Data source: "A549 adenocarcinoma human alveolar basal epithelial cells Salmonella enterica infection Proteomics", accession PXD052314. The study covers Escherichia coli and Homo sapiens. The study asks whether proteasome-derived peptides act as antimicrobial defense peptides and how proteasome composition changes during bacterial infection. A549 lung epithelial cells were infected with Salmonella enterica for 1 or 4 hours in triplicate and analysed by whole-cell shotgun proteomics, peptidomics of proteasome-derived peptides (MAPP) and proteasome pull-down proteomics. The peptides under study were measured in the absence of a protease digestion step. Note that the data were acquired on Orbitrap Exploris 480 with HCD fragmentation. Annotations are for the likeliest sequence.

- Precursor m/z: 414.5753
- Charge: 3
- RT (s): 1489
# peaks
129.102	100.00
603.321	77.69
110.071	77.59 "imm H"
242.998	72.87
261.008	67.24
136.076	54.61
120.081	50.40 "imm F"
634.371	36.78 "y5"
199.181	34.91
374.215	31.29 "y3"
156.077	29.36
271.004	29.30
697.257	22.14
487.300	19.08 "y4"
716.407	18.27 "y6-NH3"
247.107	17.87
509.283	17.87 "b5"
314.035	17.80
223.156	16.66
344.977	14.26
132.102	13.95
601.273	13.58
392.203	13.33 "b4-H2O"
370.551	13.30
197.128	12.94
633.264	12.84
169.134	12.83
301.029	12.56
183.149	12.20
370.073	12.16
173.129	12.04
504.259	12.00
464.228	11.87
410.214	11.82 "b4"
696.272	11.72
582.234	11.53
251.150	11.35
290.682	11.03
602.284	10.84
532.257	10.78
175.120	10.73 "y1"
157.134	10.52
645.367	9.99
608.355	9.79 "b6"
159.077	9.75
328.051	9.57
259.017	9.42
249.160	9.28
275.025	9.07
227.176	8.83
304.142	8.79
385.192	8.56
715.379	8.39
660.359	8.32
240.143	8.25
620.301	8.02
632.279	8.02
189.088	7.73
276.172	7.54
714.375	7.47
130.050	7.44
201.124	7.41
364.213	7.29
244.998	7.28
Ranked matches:
* SGKHVVFIAQR, 99%
PTMs: none
Formula: C56H92N18O14
Monoisotopic mass: 1240.7040 Da
Bonds covered: 6 of 10
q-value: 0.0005
Source protein: Small ribosomal subunit protein eS7 (RPS7, P62081)
Protein positions: 88-98
Species: Homo sapiens